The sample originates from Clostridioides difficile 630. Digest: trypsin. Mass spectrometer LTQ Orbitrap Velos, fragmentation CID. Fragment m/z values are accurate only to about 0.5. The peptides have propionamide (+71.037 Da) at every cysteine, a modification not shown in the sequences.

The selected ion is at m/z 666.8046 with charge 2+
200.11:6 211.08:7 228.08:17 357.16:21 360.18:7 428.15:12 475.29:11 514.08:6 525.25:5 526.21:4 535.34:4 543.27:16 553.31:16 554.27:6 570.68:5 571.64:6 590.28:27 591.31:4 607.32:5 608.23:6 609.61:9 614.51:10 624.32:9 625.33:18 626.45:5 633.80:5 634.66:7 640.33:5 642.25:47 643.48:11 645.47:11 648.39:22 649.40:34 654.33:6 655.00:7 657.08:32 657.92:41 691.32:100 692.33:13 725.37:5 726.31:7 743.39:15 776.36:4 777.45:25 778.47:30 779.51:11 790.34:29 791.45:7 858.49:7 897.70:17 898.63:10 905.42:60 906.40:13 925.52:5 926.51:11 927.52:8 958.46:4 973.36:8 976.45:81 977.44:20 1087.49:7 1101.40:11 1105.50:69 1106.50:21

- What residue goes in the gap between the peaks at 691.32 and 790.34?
  It works out to 99.02, which fits valine (V) (residue mass 99.07).

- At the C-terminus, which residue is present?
  Arginine, written R.

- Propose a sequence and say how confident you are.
  NLEADVTDDQGR
Confidence: 99%

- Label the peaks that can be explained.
  200.11 is a2, 211.08 is b2-NH3, 228.08 is b2, 357.16 is b3, 360.18 is y3, 428.15 is b4, 475.29 is y4, 525.25 is b5-H2O, 543.27 is b5, 553.31 is y10^2, 590.28 is y5, 591.31 is y5 iso1, 624.32 is b6-H2O, 625.33 is b6-NH3, 626.45 is b6-NH3 iso1, 642.25 is b6, 657.92 is precursor-H2O^2, 691.32 is y6, 692.33 is y6 iso1, 725.37 is b7-H2O, 726.31 is b7-NH3, 743.39 is b7, 790.34 is y7, 791.45 is y7 iso1, 858.49 is b8, 905.42 is y8, 906.40 is y8 iso1, 958.46 is y9-H2O, 973.36 is b9, 976.45 is y9, 977.44 is y9 iso1, 1087.49 is y10-H2O, 1101.40 is b10, 1105.50 is y10, 1106.50 is y10 iso1